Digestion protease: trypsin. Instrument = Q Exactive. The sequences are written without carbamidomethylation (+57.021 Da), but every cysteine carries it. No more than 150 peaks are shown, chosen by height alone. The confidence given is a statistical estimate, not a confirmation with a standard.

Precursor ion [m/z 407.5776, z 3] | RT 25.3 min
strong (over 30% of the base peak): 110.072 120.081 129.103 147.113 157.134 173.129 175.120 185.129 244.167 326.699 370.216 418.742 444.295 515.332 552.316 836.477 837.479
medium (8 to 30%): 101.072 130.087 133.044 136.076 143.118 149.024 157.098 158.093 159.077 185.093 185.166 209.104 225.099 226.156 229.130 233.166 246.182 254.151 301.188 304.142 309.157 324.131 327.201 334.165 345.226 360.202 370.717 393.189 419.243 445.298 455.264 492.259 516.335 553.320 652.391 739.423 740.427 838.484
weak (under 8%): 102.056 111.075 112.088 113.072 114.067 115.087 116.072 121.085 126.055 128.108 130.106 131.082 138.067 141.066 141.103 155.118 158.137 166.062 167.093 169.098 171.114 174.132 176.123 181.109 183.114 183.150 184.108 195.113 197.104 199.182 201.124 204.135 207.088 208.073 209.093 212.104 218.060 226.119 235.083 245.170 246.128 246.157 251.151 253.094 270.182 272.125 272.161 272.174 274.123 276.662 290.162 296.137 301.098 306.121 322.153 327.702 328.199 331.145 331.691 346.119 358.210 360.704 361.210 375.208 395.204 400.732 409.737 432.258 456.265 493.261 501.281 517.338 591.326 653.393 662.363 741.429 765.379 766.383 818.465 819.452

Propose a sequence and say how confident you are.
LASIPSHAVVAR (prob. 99%)

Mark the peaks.
imm H 110.072; imm H isotope 111.075; imm R-NH3 112.088; internal AS-CO 131.082; internal AS-H2O 141.066; internal AV-CO 143.118; internal PS-CO 157.098; a(2) 157.134; y(1)-NH3 158.093; a(2) isotope 158.137; internal AS 159.077; internal AV 171.114; internal SI-CO 173.129; internal SI-CO isotope 174.132; y(1) 175.120; y(1) isotope 176.123; internal HA-CO 181.109; internal SI-H2O 183.114; internal PS 185.093; b(2) 185.129; internal SH-CO 197.104; internal SI 201.124; internal SH-H2O 207.088; internal HA 209.104; internal SH 225.099; y(2)-NH3 229.130; a(3) 244.167; a(3) isotope 245.170; y(2) 246.157; b(3)-H2O 254.151; internal AVV 270.182; b(3) 272.161; internal SHA 296.137; internal PSH-H2O 304.142; internal PSH 322.153; y(6)^2 326.699; y(6)^2 isotope 327.201; y(6)^2 2nd isotope 327.702; y(3)-NH3 328.199; y(3) 345.226; y(7)^2 370.216; y(7)^2 isotope 370.717; internal PSHA 393.189; internal SHAV 395.204; y(8)-H2O^2 409.737; y(8)^2 418.742; y(8)^2 isotope 419.243; y(4) 444.295; y(4) isotope 445.298; internal PSHAV 492.259; internal PSHAV isotope 493.261; y(5) 515.332; y(5) isotope 516.335; y(5) 2nd isotope 517.338; internal PSHAVV 591.326; y(6) 652.391; y(6) isotope 653.393; y(7) 739.423; y(7) isotope 740.427; y(7) 2nd isotope 741.429; y(8)-H2O 818.465; y(8)-NH3 819.452; y(8) 836.477; y(8) isotope 837.479; y(8) 2nd isotope 838.484

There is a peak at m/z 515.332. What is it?
The ion at m/z 515.332 is y(5), corresponding to the last 5 residues (AVVAR), charge 1+.

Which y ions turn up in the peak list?
y1, y2, y3, y4, y5, y6, y7 and y8.

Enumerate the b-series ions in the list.
b2 and b3.